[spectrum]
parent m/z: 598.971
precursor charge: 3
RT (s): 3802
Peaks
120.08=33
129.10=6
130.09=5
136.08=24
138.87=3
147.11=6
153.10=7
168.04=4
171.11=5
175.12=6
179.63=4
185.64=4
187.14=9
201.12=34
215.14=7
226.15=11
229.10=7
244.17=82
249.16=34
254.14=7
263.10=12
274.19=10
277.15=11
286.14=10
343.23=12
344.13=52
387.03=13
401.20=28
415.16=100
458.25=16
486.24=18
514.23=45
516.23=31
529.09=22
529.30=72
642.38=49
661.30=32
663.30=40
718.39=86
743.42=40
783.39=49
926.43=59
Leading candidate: IYPMDAVFDTLADVPK [near certain, 99%]
Modifications: none | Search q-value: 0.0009
Peak identities:
120.08,imm(F)
129.10,y1-H2O
130.09,y1-NH3
136.08,imm(Y)
147.11,y1
226.15,y2-H2O
244.17,y2
249.16,a2
277.15,b2
286.14,int(DAV)
343.23,y3
344.13,int(PMD)
401.20,int(DTLA)
415.16,int(PMDA)
514.23,int(PMDAV)
529.30,y5
642.38,y6
661.30,int(PMDAVF)

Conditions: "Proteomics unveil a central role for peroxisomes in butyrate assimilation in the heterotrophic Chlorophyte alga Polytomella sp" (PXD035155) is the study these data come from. Species of origin: Polytomella sp. SAG 198.80. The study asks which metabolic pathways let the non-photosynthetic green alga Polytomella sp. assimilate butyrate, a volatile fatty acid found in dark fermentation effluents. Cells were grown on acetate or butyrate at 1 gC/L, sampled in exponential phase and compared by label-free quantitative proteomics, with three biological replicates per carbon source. Total cell proteins stacked in 12% SDS-PAGE, in-gel trypsin digestion; nanoLC-MS/MS on Ultimate 3000 RSLCnano with C18 column (80 min gradient) and Q Exactive HF; label-free MS1 quantification. The sample: strain: SAG 198.80; material: cells; medium: HBP medium with butyrate (1 gC/L); time: exponential growth phase. The proteins were cleaved with trypsin. The instrument was Q Exactive HF.